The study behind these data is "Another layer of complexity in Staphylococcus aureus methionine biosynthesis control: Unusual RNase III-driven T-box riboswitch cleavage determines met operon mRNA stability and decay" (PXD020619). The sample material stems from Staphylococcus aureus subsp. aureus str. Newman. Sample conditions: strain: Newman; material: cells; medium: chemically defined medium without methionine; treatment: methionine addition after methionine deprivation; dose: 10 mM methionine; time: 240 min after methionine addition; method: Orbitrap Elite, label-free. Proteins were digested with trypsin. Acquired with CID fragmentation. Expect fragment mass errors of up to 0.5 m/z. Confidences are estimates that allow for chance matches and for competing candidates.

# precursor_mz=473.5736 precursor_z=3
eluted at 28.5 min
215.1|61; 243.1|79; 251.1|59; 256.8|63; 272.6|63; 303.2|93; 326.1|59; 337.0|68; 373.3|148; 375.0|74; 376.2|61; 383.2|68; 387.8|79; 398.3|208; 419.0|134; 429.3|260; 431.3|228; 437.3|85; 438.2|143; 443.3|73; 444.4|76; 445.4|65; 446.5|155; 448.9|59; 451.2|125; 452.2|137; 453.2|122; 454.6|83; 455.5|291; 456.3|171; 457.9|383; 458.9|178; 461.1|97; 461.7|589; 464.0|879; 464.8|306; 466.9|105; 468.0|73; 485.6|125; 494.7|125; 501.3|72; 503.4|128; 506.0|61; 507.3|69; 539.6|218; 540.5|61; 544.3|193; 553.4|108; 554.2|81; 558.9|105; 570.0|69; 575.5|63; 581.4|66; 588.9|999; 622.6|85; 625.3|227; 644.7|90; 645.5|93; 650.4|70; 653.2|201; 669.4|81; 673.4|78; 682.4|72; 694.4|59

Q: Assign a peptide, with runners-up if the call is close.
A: MREVETELQQR (99%)

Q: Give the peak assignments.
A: 303.2 y2 | 387.8 y6++ | 431.3 y3 | 438.2 b7++ | 452.2 y7++ | 494.7 b8++ | 544.3 y4 | 558.9 b9++ | 644.7 y10++ | 645.5 b5 | 673.4 y5